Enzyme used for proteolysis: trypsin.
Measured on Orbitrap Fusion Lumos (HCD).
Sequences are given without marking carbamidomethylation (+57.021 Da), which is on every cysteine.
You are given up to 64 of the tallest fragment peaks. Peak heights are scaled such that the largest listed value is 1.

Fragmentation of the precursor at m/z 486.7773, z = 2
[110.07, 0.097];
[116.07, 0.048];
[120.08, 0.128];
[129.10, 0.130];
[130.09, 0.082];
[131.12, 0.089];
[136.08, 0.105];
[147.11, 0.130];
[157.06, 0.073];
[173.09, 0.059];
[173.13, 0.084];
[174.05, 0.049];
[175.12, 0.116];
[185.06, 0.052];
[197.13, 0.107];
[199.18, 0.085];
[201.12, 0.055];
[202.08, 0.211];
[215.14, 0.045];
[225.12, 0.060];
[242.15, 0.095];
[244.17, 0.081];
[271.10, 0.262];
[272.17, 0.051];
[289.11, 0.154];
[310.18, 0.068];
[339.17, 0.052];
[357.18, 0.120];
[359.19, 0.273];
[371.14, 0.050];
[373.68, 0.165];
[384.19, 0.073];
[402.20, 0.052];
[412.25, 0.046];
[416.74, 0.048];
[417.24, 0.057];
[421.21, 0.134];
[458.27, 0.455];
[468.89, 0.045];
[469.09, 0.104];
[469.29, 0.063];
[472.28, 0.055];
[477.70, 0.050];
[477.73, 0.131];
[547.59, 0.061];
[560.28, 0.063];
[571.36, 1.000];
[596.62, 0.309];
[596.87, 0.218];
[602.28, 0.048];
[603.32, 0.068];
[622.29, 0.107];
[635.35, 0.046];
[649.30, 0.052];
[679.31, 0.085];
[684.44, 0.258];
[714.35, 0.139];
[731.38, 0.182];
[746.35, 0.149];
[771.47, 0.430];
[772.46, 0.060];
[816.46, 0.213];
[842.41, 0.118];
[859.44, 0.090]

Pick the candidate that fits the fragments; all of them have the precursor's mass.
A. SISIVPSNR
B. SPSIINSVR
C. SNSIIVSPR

It is C, SNSIIVSPR. Count of matched b and y ions: 2 for A, 1 for B and 9 for C.

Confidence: 99%
Matched peaks: {"175.12": "y(1)", "185.06": "b(2)-NH3", "202.08": "b(2)", "271.10": "b(3)-H2O", "272.17": "y(2)", "289.11": "b(3)", "384.19": "b(4)-H2O", "402.20": "b(4)", "458.27": "y(4)", "571.36": "y(5)", "684.44": "y(6)", "771.47": "y(7)"}